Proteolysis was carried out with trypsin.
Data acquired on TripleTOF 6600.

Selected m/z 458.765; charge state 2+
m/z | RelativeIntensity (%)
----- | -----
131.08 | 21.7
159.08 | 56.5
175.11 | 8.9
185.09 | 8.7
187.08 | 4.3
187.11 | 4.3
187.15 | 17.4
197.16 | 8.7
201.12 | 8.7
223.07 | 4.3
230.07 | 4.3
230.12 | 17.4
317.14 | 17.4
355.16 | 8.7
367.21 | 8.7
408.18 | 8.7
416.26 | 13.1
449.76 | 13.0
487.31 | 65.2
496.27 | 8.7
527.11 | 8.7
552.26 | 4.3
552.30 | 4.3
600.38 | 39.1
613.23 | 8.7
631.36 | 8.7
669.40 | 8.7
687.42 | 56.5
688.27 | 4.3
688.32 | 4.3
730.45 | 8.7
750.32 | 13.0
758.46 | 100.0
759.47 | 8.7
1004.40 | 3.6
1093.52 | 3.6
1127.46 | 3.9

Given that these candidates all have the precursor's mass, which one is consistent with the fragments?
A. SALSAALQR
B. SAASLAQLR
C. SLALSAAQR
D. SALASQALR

B. b and y ion matches: 4 for A, 8 for B, 1 for C and 3 for D.

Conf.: 0.99
Assigned peaks: 131.08 [a2]; 159.08 [b2]; 201.12 [internal SL]; 230.12 [b3]; 317.14 [b4]; 416.26 [y3]; 449.76 [precursor-H2O++]; 487.31 [y4]; 600.38 [y5]; 669.40 [y6-H2O]; 687.42 [y6]; 758.46 [y7]